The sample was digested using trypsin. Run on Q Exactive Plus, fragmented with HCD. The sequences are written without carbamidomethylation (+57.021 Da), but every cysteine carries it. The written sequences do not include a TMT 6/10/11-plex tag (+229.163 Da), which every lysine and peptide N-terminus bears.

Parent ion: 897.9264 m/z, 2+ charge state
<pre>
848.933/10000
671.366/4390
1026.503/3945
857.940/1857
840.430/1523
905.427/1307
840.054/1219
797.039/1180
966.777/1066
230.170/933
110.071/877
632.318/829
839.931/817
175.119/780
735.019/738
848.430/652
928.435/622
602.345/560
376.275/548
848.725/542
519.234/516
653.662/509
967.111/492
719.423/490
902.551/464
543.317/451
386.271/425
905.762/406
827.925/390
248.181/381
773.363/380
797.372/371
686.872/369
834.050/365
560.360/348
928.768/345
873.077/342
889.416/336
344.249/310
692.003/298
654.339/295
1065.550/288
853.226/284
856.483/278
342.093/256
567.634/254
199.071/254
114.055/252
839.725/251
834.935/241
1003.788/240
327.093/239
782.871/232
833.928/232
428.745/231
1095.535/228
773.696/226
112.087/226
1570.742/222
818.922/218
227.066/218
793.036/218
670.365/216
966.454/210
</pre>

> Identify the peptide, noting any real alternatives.
RSES(ph)PPAELPSCR
Posterior probability: 99%

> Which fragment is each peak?
y1	175.12
y4	519.23
y5	632.32
y9	1026.50
b1	386.27
b3	602.35
b4-H3PO4	671.37
b8-H3PO4	1065.55
prec-H3PO4(2+)	848.93
prec-NH3(2+)	889.42
imm R-NH3	112.09
whole tag	230.17

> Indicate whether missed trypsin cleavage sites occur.
No cut occurred after R1, so the count is 1.

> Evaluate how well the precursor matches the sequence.
The calculated m/z comes out at 897.9240, for an error of +2.7 ppm.

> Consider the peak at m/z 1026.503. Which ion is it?
The peak at m/z 1026.503 is the ion y9, which here means the last 9 residues (PPAELPSCR), charge 1+.